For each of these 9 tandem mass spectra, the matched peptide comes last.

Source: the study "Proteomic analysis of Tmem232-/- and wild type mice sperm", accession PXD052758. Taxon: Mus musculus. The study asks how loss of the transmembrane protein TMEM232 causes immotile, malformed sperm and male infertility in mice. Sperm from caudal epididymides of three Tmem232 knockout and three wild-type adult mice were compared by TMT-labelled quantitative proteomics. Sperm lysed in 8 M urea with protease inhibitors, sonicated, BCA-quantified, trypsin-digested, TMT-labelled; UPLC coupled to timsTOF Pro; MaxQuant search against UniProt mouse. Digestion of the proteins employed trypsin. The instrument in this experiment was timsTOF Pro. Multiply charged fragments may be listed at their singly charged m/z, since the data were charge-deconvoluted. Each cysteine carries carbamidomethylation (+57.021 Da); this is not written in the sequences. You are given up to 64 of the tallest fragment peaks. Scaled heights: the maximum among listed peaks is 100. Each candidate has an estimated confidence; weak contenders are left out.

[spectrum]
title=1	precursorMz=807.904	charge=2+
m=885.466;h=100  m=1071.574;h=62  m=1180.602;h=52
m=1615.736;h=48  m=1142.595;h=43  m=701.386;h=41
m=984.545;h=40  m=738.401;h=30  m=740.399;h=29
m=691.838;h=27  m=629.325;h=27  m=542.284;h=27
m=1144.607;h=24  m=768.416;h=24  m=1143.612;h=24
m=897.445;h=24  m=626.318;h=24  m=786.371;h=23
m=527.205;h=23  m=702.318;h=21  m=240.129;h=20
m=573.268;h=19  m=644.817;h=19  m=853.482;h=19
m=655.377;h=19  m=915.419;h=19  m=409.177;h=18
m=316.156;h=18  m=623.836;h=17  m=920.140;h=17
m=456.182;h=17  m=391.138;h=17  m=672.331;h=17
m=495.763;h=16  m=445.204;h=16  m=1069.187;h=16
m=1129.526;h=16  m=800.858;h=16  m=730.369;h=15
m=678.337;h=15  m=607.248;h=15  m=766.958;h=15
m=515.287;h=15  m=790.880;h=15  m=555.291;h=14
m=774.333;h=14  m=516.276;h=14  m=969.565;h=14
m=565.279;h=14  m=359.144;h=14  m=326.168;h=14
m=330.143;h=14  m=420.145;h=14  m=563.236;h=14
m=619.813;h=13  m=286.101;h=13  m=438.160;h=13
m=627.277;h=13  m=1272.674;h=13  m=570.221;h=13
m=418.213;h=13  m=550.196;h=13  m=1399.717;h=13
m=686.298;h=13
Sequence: SQQEASVFLSLYDK
P(correct): 0.90
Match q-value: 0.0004
Neutral mass: 1613.793 Da
Ions assigned: 885.47 y7, 1071.57 y9, 1142.60 y10, 984.55 y8, 738.40 y6, 691.84 y12-NH3(2+), 527.21 b5-NH3, 316.16 a3, 1399.72 y12

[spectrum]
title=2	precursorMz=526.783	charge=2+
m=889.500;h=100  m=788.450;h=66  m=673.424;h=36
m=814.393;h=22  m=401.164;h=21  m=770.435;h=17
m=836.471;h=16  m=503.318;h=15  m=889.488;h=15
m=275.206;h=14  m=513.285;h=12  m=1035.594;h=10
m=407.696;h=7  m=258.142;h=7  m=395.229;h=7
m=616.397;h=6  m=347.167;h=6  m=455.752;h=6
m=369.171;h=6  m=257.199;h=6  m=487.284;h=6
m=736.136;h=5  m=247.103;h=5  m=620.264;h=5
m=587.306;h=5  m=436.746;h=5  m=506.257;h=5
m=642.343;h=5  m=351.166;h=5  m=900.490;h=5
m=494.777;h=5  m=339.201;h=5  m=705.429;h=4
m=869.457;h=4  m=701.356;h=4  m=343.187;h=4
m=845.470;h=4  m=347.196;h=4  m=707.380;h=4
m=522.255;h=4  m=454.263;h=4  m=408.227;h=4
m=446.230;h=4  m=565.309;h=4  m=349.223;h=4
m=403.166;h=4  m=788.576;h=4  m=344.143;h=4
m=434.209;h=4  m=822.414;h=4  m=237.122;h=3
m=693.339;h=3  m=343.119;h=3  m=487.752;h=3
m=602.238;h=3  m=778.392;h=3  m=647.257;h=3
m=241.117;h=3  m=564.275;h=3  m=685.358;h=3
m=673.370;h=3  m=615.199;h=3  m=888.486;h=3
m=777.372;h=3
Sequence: YTDGIDLKK
P(correct): 0.99
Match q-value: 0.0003
Neutral mass: 1051.551 Da
Ions assigned: 889.50 y8, 788.45 y7, 673.42 y6, 401.16 int DGID, 770.44 y7-H2O, 503.32 y4, 275.21 y2, 616.40 y5, 257.20 y2-H2O, 247.10 b2-H2O, 436.75 y8-NH3(2+), 237.12 a2, 647.26 b6-H2O

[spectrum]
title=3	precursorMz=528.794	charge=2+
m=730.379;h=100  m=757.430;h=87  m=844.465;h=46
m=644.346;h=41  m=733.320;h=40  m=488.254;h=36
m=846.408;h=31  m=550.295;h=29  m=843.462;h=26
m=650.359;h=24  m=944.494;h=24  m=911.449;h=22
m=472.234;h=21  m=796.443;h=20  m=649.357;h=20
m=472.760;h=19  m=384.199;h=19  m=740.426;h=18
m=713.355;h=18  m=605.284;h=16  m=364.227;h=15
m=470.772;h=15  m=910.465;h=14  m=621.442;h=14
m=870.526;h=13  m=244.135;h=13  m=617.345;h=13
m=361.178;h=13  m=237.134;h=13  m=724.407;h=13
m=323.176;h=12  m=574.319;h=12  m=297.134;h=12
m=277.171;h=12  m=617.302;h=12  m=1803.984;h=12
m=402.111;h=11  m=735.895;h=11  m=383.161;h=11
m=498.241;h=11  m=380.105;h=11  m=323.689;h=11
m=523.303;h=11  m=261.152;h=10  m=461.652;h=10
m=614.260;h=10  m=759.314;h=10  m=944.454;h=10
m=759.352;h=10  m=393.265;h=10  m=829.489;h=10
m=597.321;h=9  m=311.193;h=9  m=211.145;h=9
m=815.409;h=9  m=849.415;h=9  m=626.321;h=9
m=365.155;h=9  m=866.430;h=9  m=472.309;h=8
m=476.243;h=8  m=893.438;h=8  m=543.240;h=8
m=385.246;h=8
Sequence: GELIHVFNK
P(correct): 0.99
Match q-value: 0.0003
Neutral mass: 1055.573 Da
Ions assigned: 757.43 y6, 644.35 y5, 550.30 b5, 796.44 b7, 649.36 b6, 384.20 int HVF, 910.47 b8, 870.53 y7, 498.24 int HVFN, 261.15 y2, 893.44 b8-NH3

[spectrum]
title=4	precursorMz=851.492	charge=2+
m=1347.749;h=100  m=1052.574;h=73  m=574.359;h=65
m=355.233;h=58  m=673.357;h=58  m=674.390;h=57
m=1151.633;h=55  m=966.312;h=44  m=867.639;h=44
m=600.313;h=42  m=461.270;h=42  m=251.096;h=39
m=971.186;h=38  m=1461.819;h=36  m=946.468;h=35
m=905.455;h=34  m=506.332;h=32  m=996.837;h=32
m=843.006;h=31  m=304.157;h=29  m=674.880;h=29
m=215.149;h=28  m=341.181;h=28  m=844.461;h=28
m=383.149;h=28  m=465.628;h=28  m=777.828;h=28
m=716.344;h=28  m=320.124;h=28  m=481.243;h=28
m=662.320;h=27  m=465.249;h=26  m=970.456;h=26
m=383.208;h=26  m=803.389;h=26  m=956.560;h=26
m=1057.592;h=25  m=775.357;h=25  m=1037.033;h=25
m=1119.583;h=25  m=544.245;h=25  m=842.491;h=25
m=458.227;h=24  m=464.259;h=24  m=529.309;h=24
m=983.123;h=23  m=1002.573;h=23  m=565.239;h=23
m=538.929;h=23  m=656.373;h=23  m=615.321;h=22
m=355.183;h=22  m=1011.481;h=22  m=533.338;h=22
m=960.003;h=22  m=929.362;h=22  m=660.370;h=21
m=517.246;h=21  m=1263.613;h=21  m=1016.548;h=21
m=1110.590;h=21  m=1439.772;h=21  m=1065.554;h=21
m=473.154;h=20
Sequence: QLIPVVSDYLLSNLK
P(correct): 0.90
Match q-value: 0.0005
Neutral mass: 1700.969 Da
Ions assigned: 1347.75 y12, 1052.57 y9, 574.36 y5, 355.23 b3, 674.39 y12(2+), 1151.63 y10, 461.27 y4, 842.49 precursor-H2O(2+), 533.34 b5-H2O

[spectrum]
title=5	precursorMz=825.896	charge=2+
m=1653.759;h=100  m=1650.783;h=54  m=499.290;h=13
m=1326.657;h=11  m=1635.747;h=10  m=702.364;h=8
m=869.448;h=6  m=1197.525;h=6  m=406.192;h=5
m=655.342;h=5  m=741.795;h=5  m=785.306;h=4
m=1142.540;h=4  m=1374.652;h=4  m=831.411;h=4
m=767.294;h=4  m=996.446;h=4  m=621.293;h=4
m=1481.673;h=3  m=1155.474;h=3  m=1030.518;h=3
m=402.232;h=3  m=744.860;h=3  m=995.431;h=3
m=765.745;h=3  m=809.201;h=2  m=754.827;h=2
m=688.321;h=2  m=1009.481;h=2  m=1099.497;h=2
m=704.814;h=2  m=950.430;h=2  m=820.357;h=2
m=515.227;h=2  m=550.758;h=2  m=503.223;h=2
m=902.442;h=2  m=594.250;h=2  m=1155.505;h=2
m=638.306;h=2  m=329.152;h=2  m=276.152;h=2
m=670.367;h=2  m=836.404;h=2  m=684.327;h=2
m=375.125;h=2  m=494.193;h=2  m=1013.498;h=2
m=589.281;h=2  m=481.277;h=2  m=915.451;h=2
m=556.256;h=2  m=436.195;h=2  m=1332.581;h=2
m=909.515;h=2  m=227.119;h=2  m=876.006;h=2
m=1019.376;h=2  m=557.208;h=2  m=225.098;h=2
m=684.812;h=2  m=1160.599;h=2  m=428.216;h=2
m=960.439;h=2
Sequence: YIEQSQAEIYHNR
P(correct): 0.90
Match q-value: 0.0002
Neutral mass: 1649.777 Da
Ions assigned: 1650.78 precursor, 702.36 y5, 406.19 b3, 1374.65 y11, 831.41 y6, 621.29 b5, 1030.52 y8, 550.76 y9-NH3(2+), 902.44 y7, 1013.50 y8-NH3, 589.28 y4

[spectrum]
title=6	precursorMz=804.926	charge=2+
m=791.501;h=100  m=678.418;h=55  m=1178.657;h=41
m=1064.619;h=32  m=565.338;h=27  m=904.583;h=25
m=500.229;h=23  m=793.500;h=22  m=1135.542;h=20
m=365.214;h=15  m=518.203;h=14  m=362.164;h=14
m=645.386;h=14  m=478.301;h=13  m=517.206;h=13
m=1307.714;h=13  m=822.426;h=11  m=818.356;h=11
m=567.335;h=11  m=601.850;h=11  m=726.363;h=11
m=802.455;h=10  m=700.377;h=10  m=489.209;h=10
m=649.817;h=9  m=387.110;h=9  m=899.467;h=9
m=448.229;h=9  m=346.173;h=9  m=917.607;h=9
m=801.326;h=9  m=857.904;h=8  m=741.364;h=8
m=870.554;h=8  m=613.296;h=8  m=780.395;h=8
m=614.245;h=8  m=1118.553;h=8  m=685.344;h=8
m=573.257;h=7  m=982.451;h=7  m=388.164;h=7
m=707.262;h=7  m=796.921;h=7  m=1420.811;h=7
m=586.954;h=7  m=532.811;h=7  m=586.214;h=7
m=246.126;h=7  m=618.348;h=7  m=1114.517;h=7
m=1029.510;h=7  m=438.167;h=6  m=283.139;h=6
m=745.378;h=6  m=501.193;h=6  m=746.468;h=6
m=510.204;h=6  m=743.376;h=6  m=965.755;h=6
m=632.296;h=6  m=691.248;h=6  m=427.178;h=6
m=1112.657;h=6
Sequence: GMLENCILLSLFAK
P(correct): 0.99
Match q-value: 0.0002
Neutral mass: 1607.837 Da
Ions assigned: 791.50 y7, 678.42 y6, 1178.66 y10, 1064.62 y9, 565.34 y5, 904.58 y8, 365.21 y3, 478.30 y4, 517.21 int LENC, 1307.71 y11, 818.36 b7, 801.33 b7-NH3, 388.16 int NCI, 532.81 y9(2+), 1114.52 b10-NH3

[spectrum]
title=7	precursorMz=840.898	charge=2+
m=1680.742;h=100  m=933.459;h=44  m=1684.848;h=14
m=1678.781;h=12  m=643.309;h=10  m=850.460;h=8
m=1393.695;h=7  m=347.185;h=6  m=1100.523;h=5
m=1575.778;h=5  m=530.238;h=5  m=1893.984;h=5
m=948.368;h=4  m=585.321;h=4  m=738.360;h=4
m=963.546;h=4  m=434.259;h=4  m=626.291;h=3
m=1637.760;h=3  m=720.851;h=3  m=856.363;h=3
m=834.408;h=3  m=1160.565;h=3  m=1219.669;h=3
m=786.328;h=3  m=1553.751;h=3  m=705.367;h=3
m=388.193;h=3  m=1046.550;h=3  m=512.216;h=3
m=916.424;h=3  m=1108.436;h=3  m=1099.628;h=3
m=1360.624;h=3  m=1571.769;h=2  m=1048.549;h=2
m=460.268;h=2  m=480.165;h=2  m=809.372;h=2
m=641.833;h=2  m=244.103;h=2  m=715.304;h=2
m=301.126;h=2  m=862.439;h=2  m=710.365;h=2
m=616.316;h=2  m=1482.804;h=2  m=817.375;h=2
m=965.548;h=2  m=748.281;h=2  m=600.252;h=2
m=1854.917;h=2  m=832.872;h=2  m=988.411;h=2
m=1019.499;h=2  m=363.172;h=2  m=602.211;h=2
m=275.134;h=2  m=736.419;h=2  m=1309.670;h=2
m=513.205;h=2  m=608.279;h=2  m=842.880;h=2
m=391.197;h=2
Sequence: EGDCQQLNYLIEAK
P(correct): 0.90
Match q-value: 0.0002
Neutral mass: 1679.781 Da
Ions assigned: 850.46 y7, 347.19 y3, 963.55 y8, 1219.67 y10, 1108.44 b9, 460.27 y4, 736.42 y6

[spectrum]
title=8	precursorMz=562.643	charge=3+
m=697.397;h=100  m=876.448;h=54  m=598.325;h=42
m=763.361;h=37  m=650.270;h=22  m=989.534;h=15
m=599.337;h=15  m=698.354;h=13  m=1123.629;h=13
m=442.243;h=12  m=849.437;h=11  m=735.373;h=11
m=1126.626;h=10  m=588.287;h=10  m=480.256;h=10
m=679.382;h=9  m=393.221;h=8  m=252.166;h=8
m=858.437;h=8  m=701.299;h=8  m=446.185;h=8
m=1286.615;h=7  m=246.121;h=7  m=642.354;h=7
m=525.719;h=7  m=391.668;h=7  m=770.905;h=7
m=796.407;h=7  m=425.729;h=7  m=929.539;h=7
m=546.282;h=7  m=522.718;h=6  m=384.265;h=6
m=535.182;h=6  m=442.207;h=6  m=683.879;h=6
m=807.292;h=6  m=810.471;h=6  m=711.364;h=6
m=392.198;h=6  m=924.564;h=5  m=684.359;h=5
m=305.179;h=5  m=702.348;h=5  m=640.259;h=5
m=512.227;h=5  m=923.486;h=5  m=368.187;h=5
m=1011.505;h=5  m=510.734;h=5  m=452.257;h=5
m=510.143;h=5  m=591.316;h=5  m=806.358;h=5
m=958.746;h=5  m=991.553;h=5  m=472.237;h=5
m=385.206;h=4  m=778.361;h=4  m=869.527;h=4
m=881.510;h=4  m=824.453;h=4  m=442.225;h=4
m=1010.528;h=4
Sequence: FSDKDGLLIVGVHSAK
P(correct): 0.90
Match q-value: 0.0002
Neutral mass: 1684.907 Da
Ions assigned: 697.40 y7, 876.45 b8, 598.33 y6, 763.36 b7, 650.27 b6, 989.53 b9, 442.24 y4, 679.38 y7-H2O, 393.22 int VGVH, 858.44 b8-H2O, 446.19 int SDKD, 810.47 y8, 305.18 y3

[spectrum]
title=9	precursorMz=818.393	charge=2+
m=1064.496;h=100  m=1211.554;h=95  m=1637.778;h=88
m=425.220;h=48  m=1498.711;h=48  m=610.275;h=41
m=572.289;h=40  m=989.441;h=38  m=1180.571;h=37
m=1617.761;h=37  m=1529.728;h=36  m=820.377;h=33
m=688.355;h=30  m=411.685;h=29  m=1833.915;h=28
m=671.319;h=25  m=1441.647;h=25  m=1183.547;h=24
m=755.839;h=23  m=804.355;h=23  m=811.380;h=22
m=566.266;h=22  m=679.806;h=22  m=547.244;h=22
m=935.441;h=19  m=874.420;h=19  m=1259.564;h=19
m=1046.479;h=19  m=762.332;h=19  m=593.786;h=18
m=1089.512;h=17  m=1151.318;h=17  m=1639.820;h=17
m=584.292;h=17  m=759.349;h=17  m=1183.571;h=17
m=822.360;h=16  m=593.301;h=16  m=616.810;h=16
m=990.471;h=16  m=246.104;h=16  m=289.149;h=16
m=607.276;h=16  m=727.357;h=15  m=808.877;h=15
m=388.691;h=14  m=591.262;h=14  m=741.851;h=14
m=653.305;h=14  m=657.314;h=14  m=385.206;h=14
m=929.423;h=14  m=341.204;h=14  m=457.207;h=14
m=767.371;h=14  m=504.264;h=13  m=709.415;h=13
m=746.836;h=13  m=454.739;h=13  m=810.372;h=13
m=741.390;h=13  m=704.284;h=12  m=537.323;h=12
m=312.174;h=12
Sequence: HGFNHQTLEFFMK
P(correct): 0.99
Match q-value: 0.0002
Neutral mass: 1634.771 Da
Ions assigned: 1064.50 b9, 1211.55 b10, 425.22 y3, 1498.71 y12, 572.29 y4, 1180.57 y9, 411.69 b7(2+), 804.36 b7-H2O, 679.81 b11(2+), 935.44 b8, 1046.48 b9-H2O, 822.36 b7, 704.28 b6-NH3